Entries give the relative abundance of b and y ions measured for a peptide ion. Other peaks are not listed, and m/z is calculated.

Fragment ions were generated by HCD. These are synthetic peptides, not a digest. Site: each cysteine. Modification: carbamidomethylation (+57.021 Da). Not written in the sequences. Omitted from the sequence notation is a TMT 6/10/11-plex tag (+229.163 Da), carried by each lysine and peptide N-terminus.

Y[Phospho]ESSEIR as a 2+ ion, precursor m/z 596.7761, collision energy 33
- 175.119 | 509 = y1
- 288.203 | 999 = y2
- 473.200 | 70 = b1
- 504.278 | 40 = y4
- 591.310 | 90 = y5
- 602.242 | 100 = b2
- 689.274 | 60 = b3
- 776.307 | 70 = b4
- 905.349 | 719 = b5
- 1018.433 | 170 = b6

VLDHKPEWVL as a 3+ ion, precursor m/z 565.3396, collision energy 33
- 132.102 | 20 = y1
- 231.170 | 50 = y2
- 329.239 | 20 = b1
- 347.708 | 50 = b4^2
- 442.323 | 10 = b2
- 526.337 | 999 = b5^2
- 557.350 | 120 = b3
- 639.385 | 160 = b7^2
- 643.345 | 40 = y5
- 694.409 | 20 = b4
- 732.424 | 80 = b8^2
- 781.958 | 20 = b9^2

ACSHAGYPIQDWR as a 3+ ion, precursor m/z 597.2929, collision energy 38
- 175.119 | 171 = y1
- 301.207 | 53 = b1
- 343.168 | 933 = b4^2
- 361.198 | 999 = y2
- 378.687 | 355 = b5^2
- 407.197 | 749 = b6^2
- 461.238 | 158 = b2
- 476.225 | 39 = y3
- 488.729 | 145 = b7^2
- 537.255 | 26 = b8^2
- 548.270 | 368 = b3
- 604.284 | 131 = y4
- 685.329 | 105 = b4
- 715.340 | 26 = b11^2
- 717.368 | 79 = y5
- 756.366 | 39 = b5
- 813.388 | 105 = b6
- 814.421 | 513 = y6
- 976.451 | 53 = b7
- 977.484 | 66 = y7
- 1034.505 | 184 = y8
- 1105.542 | 92 = y9

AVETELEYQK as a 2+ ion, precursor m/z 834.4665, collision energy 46
- 301.207 | 999 = b1
- 376.276 | 190 = y1
- 400.276 | 360 = b2
- 504.334 | 80 = y2
- 529.318 | 440 = b3
- 630.366 | 230 = b4
- 667.398 | 90 = y3
- 759.409 | 390 = b5
- 796.440 | 40 = y4
- 872.493 | 90 = b6
- 909.524 | 20 = y5
- 1001.535 | 40 = b7

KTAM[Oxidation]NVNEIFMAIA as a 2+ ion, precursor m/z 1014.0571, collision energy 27
- 203.139 | 20 = y2
- 552.285 | 10 = y5
- 587.428 | 10 = b1
- 617.355 | 50 = b7^2
- 681.876 | 340 = b8^2
- 738.418 | 599 = b9^2
- 811.952 | 839 = b10^2
- 877.473 | 639 = b11^2
- 912.991 | 999 = b12^2
- 969.533 | 210 = b13^2
- 1119.660 | 20 = b6
- 1362.745 | 20 = b8
- 1475.829 | 20 = b9
- 1622.898 | 10 = b10

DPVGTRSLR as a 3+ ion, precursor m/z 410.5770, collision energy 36
- 175.119 | 260 = y1
- 266.172 | 10 = y4^2
- 288.203 | 30 = y2
- 316.696 | 10 = y5^2
- 345.197 | 679 = b1
- 375.235 | 90 = y3
- 394.741 | 30 = y7^2
- 428.248 | 50 = b6^2
- 442.250 | 260 = b2
- 443.267 | 999 = y8^2
- 471.764 | 30 = b7^2
- 528.306 | 30 = b8^2
- 541.318 | 50 = b3
- 598.340 | 60 = b4
- 632.384 | 10 = y5
- 689.405 | 20 = y6

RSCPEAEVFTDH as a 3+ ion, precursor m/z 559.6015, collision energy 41
- 156.077 | 789 = y1
- 193.639 | 10 = b1^2
- 237.155 | 20 = b2^2
- 271.104 | 180 = y2
- 317.171 | 30 = b3^2
- 365.697 | 20 = b4^2
- 372.151 | 70 = y3
- 386.271 | 20 = b1
- 430.218 | 250 = b5^2
- 465.737 | 200 = b6^2
- 473.303 | 40 = b2
- 519.220 | 50 = y4
- 530.258 | 999 = b7^2
- 579.792 | 240 = b8^2
- 618.288 | 20 = y5
- 633.334 | 10 = b3
- 653.327 | 30 = b9^2
- 761.364 | 30 = b11^2
- 859.429 | 50 = b5
- 930.466 | 30 = b6
- 1059.509 | 150 = b7
- 1158.578 | 30 = b8

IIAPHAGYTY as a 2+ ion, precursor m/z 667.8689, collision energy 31
- 182.081 | 20 = y1
- 283.129 | 110 = y2
- 343.254 | 70 = b1
- 381.247 | 739 = b5^2
- 416.766 | 360 = b6^2
- 445.276 | 999 = b7^2
- 456.338 | 110 = b2
- 526.808 | 330 = b8^2
- 527.375 | 519 = b3
- 574.251 | 20 = y5
- 577.332 | 130 = b9^2
- 624.428 | 200 = b4
- 711.310 | 30 = y6
- 761.487 | 250 = b5
- 808.362 | 60 = y7
- 832.524 | 60 = b6
- 879.400 | 20 = y8
- 889.546 | 50 = b7
- 992.484 | 20 = y9
- 1052.609 | 10 = b8

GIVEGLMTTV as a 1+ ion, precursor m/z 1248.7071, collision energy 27
- 287.192 | 50 = b1
- 320.182 | 10 = y3
- 400.276 | 280 = b2
- 451.222 | 10 = y4
- 499.344 | 460 = b3
- 628.387 | 739 = b4
- 685.408 | 320 = b5
- 750.370 | 20 = y7
- 798.492 | 959 = b6
- 849.439 | 30 = y8
- 929.533 | 999 = b7
- 1030.580 | 689 = b8
- 1131.628 | 390 = b9

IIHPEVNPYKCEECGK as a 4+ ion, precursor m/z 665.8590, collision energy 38
- 297.168 | 20 = y3^2
- 297.202 | 290 = b3^2
- 343.254 | 410 = b1
- 345.729 | 60 = b4^2
- 376.276 | 60 = y1
- 410.250 | 839 = b5^2
- 433.297 | 190 = y2
- 456.338 | 939 = b2
- 459.784 | 150 = b6^2
- 516.806 | 160 = b7^2
- 543.611 | 100 = y9^3
- 593.397 | 999 = b3
- 684.854 | 220 = y7^2
- 690.013 | 20 = y13^3
- 722.370 | 130 = y4
- 766.386 | 140 = y8^2
- 814.912 | 819 = y9^2
- 819.493 | 40 = b5
- 851.413 | 50 = y5
- 871.934 | 250 = y10^2
- 918.561 | 20 = b6
- 921.468 | 160 = y11^2
- 985.989 | 40 = y12^2
- 1011.444 | 110 = y6
- 1032.604 | 20 = b7
- 1034.516 | 30 = y13^2
- 1368.702 | 10 = y7